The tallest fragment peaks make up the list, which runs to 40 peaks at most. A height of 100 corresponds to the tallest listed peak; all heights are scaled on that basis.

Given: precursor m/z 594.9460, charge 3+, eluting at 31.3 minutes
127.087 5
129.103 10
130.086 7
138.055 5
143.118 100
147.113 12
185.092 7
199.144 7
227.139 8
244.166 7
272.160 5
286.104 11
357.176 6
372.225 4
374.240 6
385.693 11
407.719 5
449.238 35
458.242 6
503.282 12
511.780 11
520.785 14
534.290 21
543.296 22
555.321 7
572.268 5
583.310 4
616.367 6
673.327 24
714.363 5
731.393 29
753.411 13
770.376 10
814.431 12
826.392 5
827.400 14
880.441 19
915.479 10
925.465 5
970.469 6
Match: SGEQGIP[+15.9949]GDVGPP[+15.9949]GSSGPR [0.35]
Annotation: 673.33 (y7) | 770.38 (y8) | 385.69 (y8^2) | 827.40 (y9) | 572.27 (b6)

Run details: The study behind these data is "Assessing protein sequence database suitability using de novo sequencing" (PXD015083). The sample: organism: Leucoraja erinacea (little skate); material: ampullae of Lorenzini hydrogel; extract: tryptic digest, MCX solid phase extraction. The protease here was trypsin. Precursor fragmentation: HCD.